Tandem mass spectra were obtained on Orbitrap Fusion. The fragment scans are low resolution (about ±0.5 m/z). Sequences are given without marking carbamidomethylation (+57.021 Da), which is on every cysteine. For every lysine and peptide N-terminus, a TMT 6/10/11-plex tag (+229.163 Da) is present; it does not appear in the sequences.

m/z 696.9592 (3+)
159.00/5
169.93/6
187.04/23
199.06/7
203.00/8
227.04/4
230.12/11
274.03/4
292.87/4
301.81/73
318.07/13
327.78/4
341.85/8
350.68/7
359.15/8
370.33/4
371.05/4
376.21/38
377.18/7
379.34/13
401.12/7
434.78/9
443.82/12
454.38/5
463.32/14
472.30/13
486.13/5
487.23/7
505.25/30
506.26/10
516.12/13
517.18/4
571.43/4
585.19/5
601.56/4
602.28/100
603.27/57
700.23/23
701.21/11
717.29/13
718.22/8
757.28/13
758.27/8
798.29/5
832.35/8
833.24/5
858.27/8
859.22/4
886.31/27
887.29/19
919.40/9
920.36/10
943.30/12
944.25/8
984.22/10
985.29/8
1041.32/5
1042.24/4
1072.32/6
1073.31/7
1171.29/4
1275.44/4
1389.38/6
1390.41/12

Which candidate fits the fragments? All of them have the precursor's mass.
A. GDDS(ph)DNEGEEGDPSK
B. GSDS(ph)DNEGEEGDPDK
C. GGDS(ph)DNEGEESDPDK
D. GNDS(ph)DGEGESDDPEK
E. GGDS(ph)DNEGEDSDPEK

D (GNDS(ph)DGEGESDDPEK).

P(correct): 99%
Identified fragments: 602.28 y3 | 301.81 y3++ | 376.21 y1 | 505.25 y2 | 886.31 b7-H3PO4 | 700.23 b5-H3PO4 | 887.29 b7-H3PO4 isotope | 757.28 b6-H3PO4 | 472.30 b8-H3PO4++ | 379.34 b6-H3PO4++ | 516.12 b3 | 717.29 y4 | 443.82 b7-H3PO4++ | 943.30 b8-H3PO4 | 701.21 b5-H3PO4 isotope | 984.22 b7 | 506.26 y2 isotope | 919.40 y6 | 944.25 b8-H3PO4 isotope | 758.27 b6-H3PO4 isotope | 832.35 y5 | 487.23 y2-H2O | 377.18 y1 isotope | 401.12 b2 | 1072.32 b9-H3PO4 | 1389.38 b12-H3PO4 | 1041.32 b8 | 833.24 y5 isotope | 585.19 b4-H3PO4 | 798.29 b5 | 517.18 b3 isotope | 1042.24 b8 isotope